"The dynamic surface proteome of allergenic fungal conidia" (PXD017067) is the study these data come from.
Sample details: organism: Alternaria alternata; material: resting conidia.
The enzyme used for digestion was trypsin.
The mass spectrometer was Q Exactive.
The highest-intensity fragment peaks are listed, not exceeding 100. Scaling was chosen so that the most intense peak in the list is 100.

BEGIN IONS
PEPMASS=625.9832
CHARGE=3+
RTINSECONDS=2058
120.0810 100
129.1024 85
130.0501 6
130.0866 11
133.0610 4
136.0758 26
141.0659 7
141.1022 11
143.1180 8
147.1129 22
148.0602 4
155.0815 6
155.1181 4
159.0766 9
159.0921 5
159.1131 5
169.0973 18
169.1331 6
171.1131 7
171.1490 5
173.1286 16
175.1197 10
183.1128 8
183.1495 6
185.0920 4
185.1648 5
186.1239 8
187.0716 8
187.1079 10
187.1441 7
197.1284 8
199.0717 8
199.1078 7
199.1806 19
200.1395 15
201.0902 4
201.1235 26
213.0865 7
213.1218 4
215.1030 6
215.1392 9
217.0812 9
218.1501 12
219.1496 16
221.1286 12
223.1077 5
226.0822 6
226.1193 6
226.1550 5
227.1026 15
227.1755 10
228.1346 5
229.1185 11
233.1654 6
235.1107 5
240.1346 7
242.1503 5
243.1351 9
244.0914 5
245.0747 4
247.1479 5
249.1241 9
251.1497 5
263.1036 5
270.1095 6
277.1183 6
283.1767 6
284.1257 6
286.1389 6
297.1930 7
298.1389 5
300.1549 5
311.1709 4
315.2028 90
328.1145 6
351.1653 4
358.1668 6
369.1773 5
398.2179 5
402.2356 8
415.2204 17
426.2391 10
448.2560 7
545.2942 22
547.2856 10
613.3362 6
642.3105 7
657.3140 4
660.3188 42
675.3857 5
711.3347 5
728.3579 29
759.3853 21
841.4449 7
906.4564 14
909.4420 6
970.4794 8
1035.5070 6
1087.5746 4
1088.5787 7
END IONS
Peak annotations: {"147.11": "y_1 +K", "218.15": "y_2 +A", "315.20": "y_3 +P", "545.29": "y_5 +TE", "660.32": "y_6 +D", "759.39": "y_7 +V", "906.46": "y_8 +F", "1035.51": "y_9 +E", "200.14": "b_2 +AK", "613.34": "b_6", "728.36": "b_7 +D", "841.44": "b_8 +I", "970.48": "b_9 +E", "129.10": "y_1-18", "130.09": "y_1-17", "201.12": "y_2-17", "297.19": "y_3-18", "426.24": "y_4-18", "642.31": "y_6-18", "183.11": "b_2-17", "311.17": "b_3-18", "711.33": "b_7-17", "141.10": "PA-28 internal", "143.12": "GL-28 internal", "169.10": "PA internal", "171.11": "GL internal", "187.11": "VD-28 internal", "199.07": "DT-18 internal", "199.11": "EP-28 internal", "215.10": "VD internal", "215.14": "IE-28 internal", "217.08": "DT internal", "226.08": "EN-18 internal", "227.10": "EP internal", "229.12": "LD internal", "243.14": "IE internal", "244.09": "EN internal", "249.12": "EF-28 internal", "277.12": "EF internal", "286.14": "GLD internal", "298.14": "EPA internal", "120.08": "imm F"}
Putative peptide: AKENGLDIEFVDTEPAK
Probability correct: 99%
Mods: none; Calculated mass: 1874.9262 Da; Share of listed intensity explained: 64%; Neutral mass: 1874.928 Da; Order not fixed by the main ion series: A1-K2, E3-L6, T13-E14